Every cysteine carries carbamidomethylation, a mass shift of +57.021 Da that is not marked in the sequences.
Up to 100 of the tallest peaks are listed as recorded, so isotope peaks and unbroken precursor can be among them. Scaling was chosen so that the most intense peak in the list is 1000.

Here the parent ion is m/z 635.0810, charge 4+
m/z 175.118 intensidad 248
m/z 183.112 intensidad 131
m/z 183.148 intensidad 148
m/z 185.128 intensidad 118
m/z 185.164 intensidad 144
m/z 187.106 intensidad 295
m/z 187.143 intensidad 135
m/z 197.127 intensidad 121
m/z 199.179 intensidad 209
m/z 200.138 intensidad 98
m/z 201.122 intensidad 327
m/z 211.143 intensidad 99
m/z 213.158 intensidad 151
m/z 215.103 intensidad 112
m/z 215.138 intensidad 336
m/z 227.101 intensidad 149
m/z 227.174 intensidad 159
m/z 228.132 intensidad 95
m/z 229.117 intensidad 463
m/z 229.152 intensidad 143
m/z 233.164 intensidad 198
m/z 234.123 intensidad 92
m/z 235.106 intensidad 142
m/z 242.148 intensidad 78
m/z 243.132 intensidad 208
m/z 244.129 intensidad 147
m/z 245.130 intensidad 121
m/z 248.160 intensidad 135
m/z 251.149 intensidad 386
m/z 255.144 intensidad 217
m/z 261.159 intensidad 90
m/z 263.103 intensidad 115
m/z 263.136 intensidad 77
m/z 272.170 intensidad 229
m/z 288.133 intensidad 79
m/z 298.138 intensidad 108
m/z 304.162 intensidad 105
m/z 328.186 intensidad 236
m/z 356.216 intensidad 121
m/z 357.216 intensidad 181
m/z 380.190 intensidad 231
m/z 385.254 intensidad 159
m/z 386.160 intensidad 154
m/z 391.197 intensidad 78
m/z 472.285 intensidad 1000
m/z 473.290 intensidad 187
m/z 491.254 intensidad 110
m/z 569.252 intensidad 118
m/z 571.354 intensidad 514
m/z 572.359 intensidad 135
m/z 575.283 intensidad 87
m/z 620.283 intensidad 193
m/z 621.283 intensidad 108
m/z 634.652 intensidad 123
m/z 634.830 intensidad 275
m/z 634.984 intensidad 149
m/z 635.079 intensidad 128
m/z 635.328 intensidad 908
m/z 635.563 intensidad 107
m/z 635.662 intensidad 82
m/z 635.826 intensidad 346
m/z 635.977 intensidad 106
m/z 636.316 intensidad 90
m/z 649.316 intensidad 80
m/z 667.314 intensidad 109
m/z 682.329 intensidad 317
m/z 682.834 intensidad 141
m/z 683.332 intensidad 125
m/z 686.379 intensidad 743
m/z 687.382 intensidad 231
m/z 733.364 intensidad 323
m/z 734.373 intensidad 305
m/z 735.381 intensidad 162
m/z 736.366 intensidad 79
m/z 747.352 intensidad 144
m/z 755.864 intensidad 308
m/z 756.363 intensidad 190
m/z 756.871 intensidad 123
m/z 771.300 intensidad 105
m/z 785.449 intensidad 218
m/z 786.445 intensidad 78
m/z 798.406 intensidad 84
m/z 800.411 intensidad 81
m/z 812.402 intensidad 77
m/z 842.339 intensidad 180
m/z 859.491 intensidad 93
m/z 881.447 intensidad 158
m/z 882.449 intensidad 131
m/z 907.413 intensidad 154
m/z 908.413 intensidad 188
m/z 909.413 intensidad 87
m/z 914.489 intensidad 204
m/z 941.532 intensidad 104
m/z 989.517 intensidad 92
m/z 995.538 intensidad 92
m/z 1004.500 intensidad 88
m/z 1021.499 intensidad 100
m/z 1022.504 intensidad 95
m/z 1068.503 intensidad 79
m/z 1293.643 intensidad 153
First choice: LHEWTKPENLDFIEVN[Deamidated]VSLPR 99%
Modifications: deamidation on N16; Error: -0.5 ppm; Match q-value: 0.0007; Observed mass: 2536.295 Da; Residues the ladder does not order: L1-H2, W4-T5, K6-E8, N9-D11
Fragment annotation: y_1 = 175.118 | y_4-NH3++ = 228.132 | b_2 = 251.149 | y_2-NH3 = 255.144 | y_2 = 272.170 | b_3 = 380.190 | y_3 = 385.254 | y_4 = 472.285 | y_4 isotope = 473.290 | int PENLD = 569.252 | y_5 = 571.354 | y_5 isotope = 572.359 | p++++ = 635.079 | b_5 = 667.314 | b_11++ = 682.329 | b_11++ isotope = 682.834 | b_11++ 2nd isotope = 683.332 | y_6 = 686.379 | y_6 isotope = 687.382 | b_12-NH3++ = 747.352 | b_12++ = 755.864 | b_12++ isotope = 756.363 | b_12++ 2nd isotope = 756.871 | y_7 = 785.449 | b_13++ = 812.402 | y_8 = 914.489 | b_8 = 1021.499 | b_8 isotope = 1022.504 | b_18-NH3++ = 1068.503

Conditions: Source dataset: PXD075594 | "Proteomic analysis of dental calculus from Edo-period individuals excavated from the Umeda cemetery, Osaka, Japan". Sample: Homo sapiens. Recorded for this sample: material: dental calculus (archaeological). Protein digestion was performed with trypsin. Spectra from Q Exactive Plus, fragmentation method HCD.